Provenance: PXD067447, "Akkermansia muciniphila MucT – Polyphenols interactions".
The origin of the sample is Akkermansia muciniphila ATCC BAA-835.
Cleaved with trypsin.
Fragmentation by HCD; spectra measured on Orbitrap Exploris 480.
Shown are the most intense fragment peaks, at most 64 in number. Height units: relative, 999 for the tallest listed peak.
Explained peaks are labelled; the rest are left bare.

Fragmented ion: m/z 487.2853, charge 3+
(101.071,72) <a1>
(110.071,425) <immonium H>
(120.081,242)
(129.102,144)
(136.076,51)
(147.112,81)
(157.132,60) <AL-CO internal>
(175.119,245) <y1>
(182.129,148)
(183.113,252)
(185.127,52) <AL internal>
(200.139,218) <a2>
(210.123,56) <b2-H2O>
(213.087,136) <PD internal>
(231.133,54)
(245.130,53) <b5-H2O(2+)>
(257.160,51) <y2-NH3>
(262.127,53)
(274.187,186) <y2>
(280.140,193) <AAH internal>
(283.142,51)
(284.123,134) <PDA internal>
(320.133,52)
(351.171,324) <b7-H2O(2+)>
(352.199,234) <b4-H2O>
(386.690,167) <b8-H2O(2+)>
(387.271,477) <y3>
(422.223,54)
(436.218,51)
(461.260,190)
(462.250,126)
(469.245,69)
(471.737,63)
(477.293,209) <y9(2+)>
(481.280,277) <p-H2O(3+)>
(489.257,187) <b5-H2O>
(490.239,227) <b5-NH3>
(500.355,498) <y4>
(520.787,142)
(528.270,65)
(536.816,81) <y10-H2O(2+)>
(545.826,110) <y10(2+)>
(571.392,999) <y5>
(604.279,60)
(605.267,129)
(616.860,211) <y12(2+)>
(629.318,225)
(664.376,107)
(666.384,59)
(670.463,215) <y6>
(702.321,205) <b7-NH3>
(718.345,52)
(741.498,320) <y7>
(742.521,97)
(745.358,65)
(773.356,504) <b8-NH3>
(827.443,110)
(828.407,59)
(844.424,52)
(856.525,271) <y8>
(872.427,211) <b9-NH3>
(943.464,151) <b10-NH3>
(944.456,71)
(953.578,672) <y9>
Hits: {"QVAAHPDAVALIVR": "very high"}
Modified residues: none | Formula: C65H110N20O18 | Calculated monoisotopic mass: 1458.8307 Da | Error: +2.3 ppm | Intensity explained: 74% | Backbone bonds with an ion: 11 of 13 | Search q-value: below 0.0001 | Species: Akkermansia muciniphila | Observed mass: 1458.834 Da | Stretches of unproven order: Q1-V2